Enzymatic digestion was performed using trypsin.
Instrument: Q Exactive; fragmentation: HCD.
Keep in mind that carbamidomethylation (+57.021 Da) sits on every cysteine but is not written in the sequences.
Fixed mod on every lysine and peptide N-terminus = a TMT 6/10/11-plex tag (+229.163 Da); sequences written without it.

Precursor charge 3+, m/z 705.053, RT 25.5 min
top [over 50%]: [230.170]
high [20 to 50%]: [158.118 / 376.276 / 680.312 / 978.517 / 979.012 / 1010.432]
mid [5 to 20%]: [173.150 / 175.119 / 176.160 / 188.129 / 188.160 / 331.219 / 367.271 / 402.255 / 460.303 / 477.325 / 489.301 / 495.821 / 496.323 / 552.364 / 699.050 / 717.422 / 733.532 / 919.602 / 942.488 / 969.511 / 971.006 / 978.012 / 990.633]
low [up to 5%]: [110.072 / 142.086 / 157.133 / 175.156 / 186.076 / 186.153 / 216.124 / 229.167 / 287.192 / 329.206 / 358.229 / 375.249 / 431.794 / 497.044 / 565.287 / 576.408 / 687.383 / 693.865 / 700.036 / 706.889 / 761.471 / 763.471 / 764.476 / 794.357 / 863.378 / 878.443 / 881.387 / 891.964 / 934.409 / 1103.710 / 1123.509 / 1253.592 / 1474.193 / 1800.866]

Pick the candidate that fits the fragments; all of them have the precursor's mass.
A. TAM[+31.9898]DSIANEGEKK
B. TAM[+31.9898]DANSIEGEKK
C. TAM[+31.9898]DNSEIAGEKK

C
Count of matched b and y ions: 12 for A, 12 for B and 20 for C.

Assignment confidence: 0.90
Peak identities:
230.170  whole tag
331.219  b1
367.271  y2^2
376.276  y1
402.255  b2
431.794  y3^2
460.303  y4^2
495.821  y5^2
496.323  y5^2+i
552.364  y6^2
565.287  b3
680.312  b4
699.050  precursor-18^3
717.422  y9^2
733.532  y2
794.357  b5
863.378  b6-18
881.387  b6
891.964  y12^2
919.602  y4
990.633  y5
1010.432  b7
1103.710  y6
1123.509  b8